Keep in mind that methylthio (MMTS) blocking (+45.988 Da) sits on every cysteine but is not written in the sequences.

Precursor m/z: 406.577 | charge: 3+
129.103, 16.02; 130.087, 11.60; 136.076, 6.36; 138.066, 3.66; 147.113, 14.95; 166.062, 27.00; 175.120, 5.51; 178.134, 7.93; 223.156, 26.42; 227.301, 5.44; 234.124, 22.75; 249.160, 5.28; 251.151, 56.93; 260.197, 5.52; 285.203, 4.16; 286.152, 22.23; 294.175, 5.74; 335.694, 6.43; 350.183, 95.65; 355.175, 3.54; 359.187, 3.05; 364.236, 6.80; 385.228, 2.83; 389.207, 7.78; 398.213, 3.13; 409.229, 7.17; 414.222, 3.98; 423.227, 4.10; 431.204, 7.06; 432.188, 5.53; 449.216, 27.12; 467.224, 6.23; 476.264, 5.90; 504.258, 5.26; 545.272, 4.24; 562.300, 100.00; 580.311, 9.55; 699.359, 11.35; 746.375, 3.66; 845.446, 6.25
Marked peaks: y_1-H2O = 129.103 | y_1-NH3 = 130.087 | y_1 = 147.113 | y_2 = 260.197 | b_2 = 285.203 | b_7-H2O++ = 414.222 | b_7++ = 423.227 | b_6 = 746.375 | b_7 = 845.446
Possible peptides: {"RKWGAM(ox)VIIK": "30%", "RKW(ox)GAMVIIK": "5%"}
Measured neutral mass: 1216.709 Da

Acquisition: The sample was taken from Arabidopsis thaliana. The sample: strain: Col-0; material: seedlings, 7-day-old; extract: streptavidin pull-down of biotinylated proteins, on-bead trypsin digest. Cleavage enzyme: trypsin. Mass spectrometer Orbitrap Exploris 480, fragmentation HCD.